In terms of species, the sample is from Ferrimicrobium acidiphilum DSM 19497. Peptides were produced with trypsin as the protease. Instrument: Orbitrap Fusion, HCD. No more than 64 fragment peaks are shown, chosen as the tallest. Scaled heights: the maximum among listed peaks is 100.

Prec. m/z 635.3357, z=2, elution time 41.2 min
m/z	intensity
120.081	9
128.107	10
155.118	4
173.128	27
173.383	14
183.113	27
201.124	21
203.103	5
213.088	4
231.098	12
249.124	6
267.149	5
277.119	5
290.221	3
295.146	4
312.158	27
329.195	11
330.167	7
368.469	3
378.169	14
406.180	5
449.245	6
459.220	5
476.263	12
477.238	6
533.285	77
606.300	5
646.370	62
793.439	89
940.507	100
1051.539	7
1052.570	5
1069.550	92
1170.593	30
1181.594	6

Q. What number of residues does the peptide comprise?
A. 11 residues long.

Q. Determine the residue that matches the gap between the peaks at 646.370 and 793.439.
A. They sit 147.069 apart, and that matches phenylalanine (F) (residue mass 147.068).

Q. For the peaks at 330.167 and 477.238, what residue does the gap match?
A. Between the peaks lies a gap of 147.071, matching phenylalanine (F), for which the residue mass is 147.068.

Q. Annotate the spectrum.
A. y3 at 329.195, y4 at 476.263, y5 at 533.285, y5^2 at 267.149, y6 at 646.370, y7 at 793.439, y8 at 940.507, y9 at 1069.550, y10 at 1170.593, b2 at 201.124, b3 at 330.167, b4 at 477.238, y9-H2O at 1051.539, b2-H2O at 183.113, b3-H2O at 312.158, b5-H2O at 606.300, a2 at 173.128, a4 at 449.245, internal TE-CO at 203.103, internal TE-H2O at 213.088, internal TE at 231.098, internal EF-CO at 249.124, internal EF at 277.119, internal FF at 295.146, internal TEF at 378.169, immonium F at 120.081

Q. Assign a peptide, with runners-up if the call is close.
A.
1) VTEFFIGFGPR, probability 99%

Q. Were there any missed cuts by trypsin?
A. There are none.

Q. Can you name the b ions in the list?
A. b2, b3 and b4.

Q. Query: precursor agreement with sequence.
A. The expected m/z is 635.3350, making the error +1.2 ppm.